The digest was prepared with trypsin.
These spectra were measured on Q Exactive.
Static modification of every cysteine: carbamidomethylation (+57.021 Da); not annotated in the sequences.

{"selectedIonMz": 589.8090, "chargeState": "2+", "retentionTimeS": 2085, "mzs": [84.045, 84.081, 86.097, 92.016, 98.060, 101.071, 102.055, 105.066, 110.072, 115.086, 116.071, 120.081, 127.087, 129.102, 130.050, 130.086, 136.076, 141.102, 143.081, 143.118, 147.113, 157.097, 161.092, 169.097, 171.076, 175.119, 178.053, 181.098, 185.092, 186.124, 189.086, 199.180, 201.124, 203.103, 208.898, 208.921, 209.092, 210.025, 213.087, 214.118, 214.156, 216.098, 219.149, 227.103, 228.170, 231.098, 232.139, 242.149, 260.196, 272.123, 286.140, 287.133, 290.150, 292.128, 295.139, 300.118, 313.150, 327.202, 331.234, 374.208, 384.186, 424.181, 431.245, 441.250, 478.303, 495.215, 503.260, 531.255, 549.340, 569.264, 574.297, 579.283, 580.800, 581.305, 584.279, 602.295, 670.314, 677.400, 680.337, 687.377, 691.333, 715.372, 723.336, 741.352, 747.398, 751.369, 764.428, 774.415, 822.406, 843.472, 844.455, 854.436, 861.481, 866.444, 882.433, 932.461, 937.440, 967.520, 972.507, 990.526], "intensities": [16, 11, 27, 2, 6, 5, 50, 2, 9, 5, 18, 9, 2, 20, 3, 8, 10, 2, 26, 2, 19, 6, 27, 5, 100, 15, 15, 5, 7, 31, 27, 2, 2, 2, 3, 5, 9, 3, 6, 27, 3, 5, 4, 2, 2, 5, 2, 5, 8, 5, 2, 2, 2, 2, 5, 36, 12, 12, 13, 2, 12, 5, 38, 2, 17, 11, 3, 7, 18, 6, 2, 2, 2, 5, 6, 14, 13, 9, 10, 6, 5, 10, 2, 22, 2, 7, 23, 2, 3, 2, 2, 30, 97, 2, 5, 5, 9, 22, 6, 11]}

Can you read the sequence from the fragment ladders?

Precursor m/z 589.8090 at 2+ works out to 1177.603 Da neutral mass.

From the C-terminus, the y series, with water plus one proton (19.018) as its origin:
y1 147.113: +128.095 = K
y2 260.196: +113.083 = L/I
y3 331.234: +71.038 = A
y4 478.303: +147.069 = F
y5 549.340: +71.037 = A
y6 677.400: +128.060 = Q
y7 764.428: +87.028 = S
y8 861.481: +97.053 = P
y9 990.526: +129.045 = E
Whole peptide (MH+) minus the last y ion: 188.08 = a gap (could be S + T, in either order)

Combined: [gap 188.08]EPSQAFALK. These steps give only the mass of each gap. Mass does not tell L from I, so L stands for either.

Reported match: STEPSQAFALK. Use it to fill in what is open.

- ST: calculated 188.080, observed 188.08
Whole peptide: calculated 1177.598 Da, measured 1177.603.

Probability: 0.99
Explained peaks:
* 147.113 = y1 +K
* 260.196 = y2 +L
* 331.234 = y3 +A
* 478.303 = y4 +F
* 549.340 = y5 +A
* 677.400 = y6 +Q
* 764.428 = y7 +S
* 861.481 = y8 +P
* 431.245 = y8^2+
* 990.526 = y9 +E
* 189.086 = b2 +ST
* 129.102 = y1-H2O
* 130.086 = y1-NH3
* 747.398 = y7-NH3
* 374.208 = y7-NH3^2+
* 843.472 = y8-H2O
* 844.455 = y8-NH3
* 972.507 = y9-H2O
* 171.076 = b2-H2O
* 300.118 = b3-H2O
* 161.092 = a2
* 580.800 = p-H2O^2+
* 157.097 = int(PS-CO)
* 185.092 = int(PS)
* 203.103 = int(TE-CO)
* 209.092 = int(EP-H2O)
* 213.087 = int(TE-H2O)
* 216.098 = int(SQ)
* 227.103 = int(EP)
* 231.098 = int(TE)
* 287.133 = int(SQA)
* 290.150 = int(AFA)
* 295.139 = int(PSQ-H2O)
* 313.150 = int(PSQ)
* 384.186 = int(PSQA)
* 531.255 = int(PSQAF)
* 602.295 = int(PSQAFA)
* 84.045 = E-H2O immonium
* 84.081 = K-NH3 immonium
* 86.097 = L/I immonium
* 101.071 = Q immonium
* 102.055 = E immonium
* 120.081 = F immonium
Looks chimeric with: AAVDAATAEFGR/2 at m/z 589.79, with b2 143.081, y1 175.119, y2 232.139, b3 242.149, y6 680.337, y7 751.369, y8 822.406, y9 937.440